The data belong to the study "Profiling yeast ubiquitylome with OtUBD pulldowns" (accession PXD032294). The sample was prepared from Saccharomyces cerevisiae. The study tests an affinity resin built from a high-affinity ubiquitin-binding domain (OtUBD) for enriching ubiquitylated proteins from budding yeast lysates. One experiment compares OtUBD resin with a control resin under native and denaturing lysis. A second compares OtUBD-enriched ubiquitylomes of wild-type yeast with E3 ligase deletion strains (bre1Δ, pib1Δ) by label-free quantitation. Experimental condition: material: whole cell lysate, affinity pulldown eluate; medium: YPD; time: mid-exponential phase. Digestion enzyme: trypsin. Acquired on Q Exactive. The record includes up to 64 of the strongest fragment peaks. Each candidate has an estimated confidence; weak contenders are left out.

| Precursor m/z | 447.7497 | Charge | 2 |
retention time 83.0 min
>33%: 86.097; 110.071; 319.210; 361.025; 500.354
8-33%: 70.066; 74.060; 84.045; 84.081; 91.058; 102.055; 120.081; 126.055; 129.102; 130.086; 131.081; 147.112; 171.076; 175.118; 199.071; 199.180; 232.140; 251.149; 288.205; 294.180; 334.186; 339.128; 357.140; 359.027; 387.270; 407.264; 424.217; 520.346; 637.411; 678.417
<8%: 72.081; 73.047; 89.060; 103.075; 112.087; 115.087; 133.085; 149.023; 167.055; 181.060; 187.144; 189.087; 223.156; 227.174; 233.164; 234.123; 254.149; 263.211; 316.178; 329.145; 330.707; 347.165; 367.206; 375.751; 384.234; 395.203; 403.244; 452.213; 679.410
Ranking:
1) ESGTLLFK: almost certain, 99%
Modified residues: none
Error: -1.1 ppm
From protein: Peptidyl-prolyl cis-trans isomerase CYP7 (CPR7, P47103)
Position in protein: 245-252
Species: Saccharomyces cerevisiae
Measured neutral mass: 893.485 Da
Residues whose order the peaks leave open: E1-S2, G3-T4
Fragment assignments: imm(L/I) 86.10 | y2 294.18 | y1 147.11 | imm(E-18) 84.05 | imm(F) 120.08 | y3 407.26 | y4 520.35 | imm(K-17) 84.08 | y1-18 129.10 | y6 678.42 | b4-18 357.14 | y1-17 130.09 | a1 102.06 | b2-18 199.07 | imm(T) 74.06 | a2 189.09 | y6-18^2 330.71